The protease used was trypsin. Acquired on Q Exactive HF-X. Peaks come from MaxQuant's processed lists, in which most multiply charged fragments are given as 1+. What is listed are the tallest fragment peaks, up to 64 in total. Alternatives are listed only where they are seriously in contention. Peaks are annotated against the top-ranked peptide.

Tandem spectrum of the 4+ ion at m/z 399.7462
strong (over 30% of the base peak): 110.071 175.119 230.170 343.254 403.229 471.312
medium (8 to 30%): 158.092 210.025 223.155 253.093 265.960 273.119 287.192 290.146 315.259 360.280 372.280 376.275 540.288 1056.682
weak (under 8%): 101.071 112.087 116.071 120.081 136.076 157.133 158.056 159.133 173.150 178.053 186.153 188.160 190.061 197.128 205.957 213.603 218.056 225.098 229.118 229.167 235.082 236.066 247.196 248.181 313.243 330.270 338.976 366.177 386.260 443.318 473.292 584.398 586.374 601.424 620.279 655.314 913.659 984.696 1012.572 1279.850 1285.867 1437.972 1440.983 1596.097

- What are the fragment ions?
  y1 = 175.119 | y2 = 290.146 | y3 = 403.229 | y4 = 540.288 | y5 = 655.314 | y6 = 1012.572 | b1 = 343.254 | b2 = 471.312 | b3 = 584.398 | b5 = 1056.682 | y1-NH3 = 158.092 | y2-NH3 = 273.119 | a1 = 315.259 | a2 = 443.318 | int. DH-CO = 225.098 | int. ID = 229.118 | int. DH = 253.093 | int. DHI = 366.177 | int. K[TMT6plex]D = 473.292 | int. LK[TMT6plex]D = 586.374 | immonium Q = 101.071 | immonium H = 110.071 | immonium R-NH3 = 112.087 | intact tag = 230.170

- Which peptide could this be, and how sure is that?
  #1 [TMT6plex]-IQLK[TMT6plex]DHIDR (confident, 99%)

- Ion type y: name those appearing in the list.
  y1, y2, y3, y4, y5 and y6.

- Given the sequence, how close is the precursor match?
  Against the calculated m/z of 399.7463, the error is -0.2 ppm.

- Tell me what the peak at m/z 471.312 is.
  Peak m/z 471.312 -> b2: the first 2 residues (IQ), charge 1+.

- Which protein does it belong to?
  TRAF2 and NCK-interacting protein kinase (TNIK, Q9UKE5), residues 300 to 308 (shared; other genes: 2).